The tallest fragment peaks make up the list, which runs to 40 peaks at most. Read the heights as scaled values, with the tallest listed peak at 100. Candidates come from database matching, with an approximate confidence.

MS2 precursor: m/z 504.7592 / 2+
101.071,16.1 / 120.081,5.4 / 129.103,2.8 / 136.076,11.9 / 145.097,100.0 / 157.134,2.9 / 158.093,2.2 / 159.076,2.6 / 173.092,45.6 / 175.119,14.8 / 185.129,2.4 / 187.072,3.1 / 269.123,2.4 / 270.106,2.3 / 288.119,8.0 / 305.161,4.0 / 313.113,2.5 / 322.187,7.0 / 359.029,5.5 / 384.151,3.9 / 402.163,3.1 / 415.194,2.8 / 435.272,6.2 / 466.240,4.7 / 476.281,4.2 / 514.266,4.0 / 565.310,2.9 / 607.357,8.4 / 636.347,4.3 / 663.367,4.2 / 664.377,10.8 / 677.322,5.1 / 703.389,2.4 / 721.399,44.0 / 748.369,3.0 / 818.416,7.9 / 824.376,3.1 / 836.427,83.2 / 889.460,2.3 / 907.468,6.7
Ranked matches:
1. TADGGTAIFR (99%)
PTMs: none | Chemical formula: C43H69N13O15 | Intensity explained: 83% | Bonds covered: 8 of 9 | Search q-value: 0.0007 | Measured neutral mass: 1007.504 Da | Order not shown by the fragments: T6-A7
Fragment matches:
ion	m/z
imm(F)	120.081
a2	145.097
internal AI-CO	157.134
y1-NH3	158.093
internal GT	159.076
b2	173.092
y1	175.119
internal AI	185.129
internal AD	187.072
b3-H2O	270.106
b3	288.119
y2-NH3	305.161
y2	322.187
b5-H2O	384.151
b5	402.163
y3	435.272
y5	607.357
y6	664.377
y7-H2O	703.389
y7	721.399
y8-H2O	818.416
y8	836.427
y9-H2O	889.460
y9	907.468

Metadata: The study covers Homo sapiens and Burkholderia thailandensis. Click reaction with biotin-alkyne and streptavidin enrichment; short SDS-PAGE lane cut into 10 bands, in-gel trypsin digestion; nanoLC C18 coupled to Q Exactive, data-dependent top-15, label-free spectral counting. Recorded for this sample: extract: total lysate (input); fraction: gel band 9. The peptides come from proteins digested with trypsin. The mass spectrometer was Q Exactive.